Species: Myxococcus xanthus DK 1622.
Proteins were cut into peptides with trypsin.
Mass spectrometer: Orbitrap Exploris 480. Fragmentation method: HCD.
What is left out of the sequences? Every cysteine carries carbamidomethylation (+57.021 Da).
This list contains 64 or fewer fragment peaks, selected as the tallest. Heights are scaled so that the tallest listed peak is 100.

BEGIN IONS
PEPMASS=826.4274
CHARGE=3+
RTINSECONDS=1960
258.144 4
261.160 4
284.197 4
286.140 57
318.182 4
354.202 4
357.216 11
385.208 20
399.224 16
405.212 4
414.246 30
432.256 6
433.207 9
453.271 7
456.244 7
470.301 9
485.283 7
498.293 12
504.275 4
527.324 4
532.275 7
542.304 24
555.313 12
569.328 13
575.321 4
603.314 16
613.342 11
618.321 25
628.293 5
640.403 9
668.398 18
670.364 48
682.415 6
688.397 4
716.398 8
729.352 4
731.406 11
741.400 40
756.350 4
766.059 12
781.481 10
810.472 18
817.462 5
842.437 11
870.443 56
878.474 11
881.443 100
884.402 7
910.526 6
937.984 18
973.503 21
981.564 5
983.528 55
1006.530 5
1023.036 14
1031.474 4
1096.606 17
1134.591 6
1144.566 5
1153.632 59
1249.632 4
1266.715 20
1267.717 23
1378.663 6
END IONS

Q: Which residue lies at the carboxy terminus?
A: Arginine, written R.

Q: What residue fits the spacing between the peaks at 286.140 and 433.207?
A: The spacing comes out at 147.067. That corresponds to phenylalanine (F), residue mass 147.068.

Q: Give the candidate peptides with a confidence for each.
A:
#1 GDLFVAIPGTKEDGAQFIGEAVSR: 99%

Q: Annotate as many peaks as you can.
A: y(17)++ = 881.443, b(3) = 286.140, y(4)-H2O = 414.246, y(6) = 618.321, y(19)++ = 973.503, y(18)++ = 937.984, b(6) = 603.314, y(20)++ = 1023.036, y(8) = 878.474, y(7) = 731.406, b(4) = 433.207, b(7) = 716.398, b(5) = 532.275, y(11) = 1134.591, y(13) = 1378.663, y(4) = 432.256, y(9) = 1006.530, internal PGTKED = 628.293, internal VAI = 284.197, internal FVA = 318.182, a(3) = 258.144, a(4) = 405.212, a(6) = 575.321

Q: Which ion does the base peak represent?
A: The peak at m/z 881.443 belongs to y(17)++, i.e. the last 17 residues (PGTKEDGAQFIGEAVSR), charge 2+.